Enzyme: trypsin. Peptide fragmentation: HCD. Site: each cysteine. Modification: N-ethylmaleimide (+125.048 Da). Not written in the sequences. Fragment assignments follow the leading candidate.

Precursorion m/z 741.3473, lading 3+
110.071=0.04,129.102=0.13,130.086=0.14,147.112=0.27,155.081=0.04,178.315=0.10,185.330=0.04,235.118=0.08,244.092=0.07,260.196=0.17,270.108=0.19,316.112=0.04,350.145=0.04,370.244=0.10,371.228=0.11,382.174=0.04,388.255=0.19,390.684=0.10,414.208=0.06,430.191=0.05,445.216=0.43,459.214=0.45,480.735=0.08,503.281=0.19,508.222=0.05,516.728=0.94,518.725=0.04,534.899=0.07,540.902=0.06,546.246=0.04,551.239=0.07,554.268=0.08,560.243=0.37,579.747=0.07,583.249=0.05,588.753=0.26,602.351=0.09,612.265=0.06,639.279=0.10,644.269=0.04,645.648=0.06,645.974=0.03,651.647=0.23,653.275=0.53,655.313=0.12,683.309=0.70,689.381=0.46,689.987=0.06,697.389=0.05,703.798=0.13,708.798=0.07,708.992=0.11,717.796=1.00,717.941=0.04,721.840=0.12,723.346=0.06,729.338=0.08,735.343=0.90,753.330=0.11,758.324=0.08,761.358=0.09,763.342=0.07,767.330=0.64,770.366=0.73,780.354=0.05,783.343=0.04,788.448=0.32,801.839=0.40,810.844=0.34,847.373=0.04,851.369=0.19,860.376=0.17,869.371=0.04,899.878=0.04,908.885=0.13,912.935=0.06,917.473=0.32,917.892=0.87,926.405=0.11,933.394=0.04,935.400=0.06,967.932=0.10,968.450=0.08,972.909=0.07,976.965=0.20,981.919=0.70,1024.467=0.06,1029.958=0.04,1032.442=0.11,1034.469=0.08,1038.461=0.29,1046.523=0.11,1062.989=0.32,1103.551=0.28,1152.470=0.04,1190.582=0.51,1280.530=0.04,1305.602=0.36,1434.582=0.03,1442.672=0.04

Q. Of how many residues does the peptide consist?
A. Its length is 20 residues.

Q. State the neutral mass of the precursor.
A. It comes to 2221.020 Da, via (m/z − 1.00728) × 3.

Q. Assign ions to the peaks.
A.
147.112	y(1)
260.196	y(2)
388.255	y(3)
503.281	y(4)
602.351	y(5)
689.381	y(6)
788.448	y(7)
1046.523	y(9)
1103.551	y(10)
1190.582	y(11)
1305.602	y(12)
1442.672	y(13)
721.840	y(13)^2
770.366	y(14)^2
912.935	y(16)^2
976.965	y(17)^2
651.647	y(17)^3
1034.469	y(18)^2
689.987	y(18)^3
1062.989	y(19)^2
708.992	y(19)^3
155.081	b(2)
270.108	b(3)
554.268	b(5)
683.309	b(6)
780.354	b(7)
390.684	b(7)^2
459.214	b(8)^2
1032.442	b(9)
516.728	b(9)^2
560.243	b(10)^2
588.753	b(11)^2
653.275	b(12)^2
1434.582	b(13)
717.796	b(13)^2
767.330	b(14)^2
810.844	b(15)^2
860.376	b(16)^2
917.892	b(17)^2
981.919	b(18)^2
1038.461	b(19)^2
129.102	y(1)-18
130.086	y(1)-17
370.244	y(3)-18
371.228	y(3)-17
761.358	y(14)-18^2
968.450	y(17)-17^2
763.342	b(7)-17
382.174	b(7)-17^2
551.239	b(10)-18^2
579.747	b(11)-18^2
644.269	b(12)-18^2
758.324	b(14)-18^2
801.839	b(15)-18^2
851.369	b(16)-18^2
908.885	b(17)-18^2
972.909	b(18)-18^2
1029.958	b(19)-17^2
655.313	a(6)
735.343	prec-18^3
235.118	int PH
244.092	int DQ
316.112	int GEE
350.145	int PHD
414.208	int QRE
430.191	int SVDQ
110.071	imm H

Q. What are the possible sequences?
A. PGDQREPHDSGEEVSVDQLK (0.99)